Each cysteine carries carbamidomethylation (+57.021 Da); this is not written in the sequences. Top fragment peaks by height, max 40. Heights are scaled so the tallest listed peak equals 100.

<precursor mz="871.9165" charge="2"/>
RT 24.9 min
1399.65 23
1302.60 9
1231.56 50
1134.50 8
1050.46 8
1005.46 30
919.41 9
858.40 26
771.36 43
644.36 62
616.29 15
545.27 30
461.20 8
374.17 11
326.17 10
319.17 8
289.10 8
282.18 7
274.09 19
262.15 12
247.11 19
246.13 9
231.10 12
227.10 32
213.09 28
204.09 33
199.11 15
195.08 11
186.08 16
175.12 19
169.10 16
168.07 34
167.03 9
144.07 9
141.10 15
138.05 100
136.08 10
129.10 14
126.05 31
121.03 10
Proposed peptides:
1. ETLPAPEFSPEPESGR, probability 99%
PTMs: none
Elemental formula: C76H115N19O28
Precursor error: +1.5 ppm
Explained intensity: 40%
Cleavages seen: 11 of 15
Taxon: Homo sapiens
Observed mass: 1741.818 Da
Specificity: one end was not made by the enzyme
Peak labels: 175.12: y1, 213.09: b2-H2O, 231.10: b2, 282.18: int. LPA, 319.17: y3, 326.17: b3-H2O, 374.17: int. PEF, 461.20: int. PEFS, 545.27: y5, 616.29: y11++, 771.36: y7, 858.40: y8, 1005.46: y9, 1134.50: y10, 1231.56: y11, 1302.60: y12, 1399.65: y13

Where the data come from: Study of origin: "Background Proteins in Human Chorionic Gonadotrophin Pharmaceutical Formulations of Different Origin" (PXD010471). Material from Homo sapiens was analysed. The sample was digested using trypsin. Instrument and fragmentation method: Q Exactive, HCD.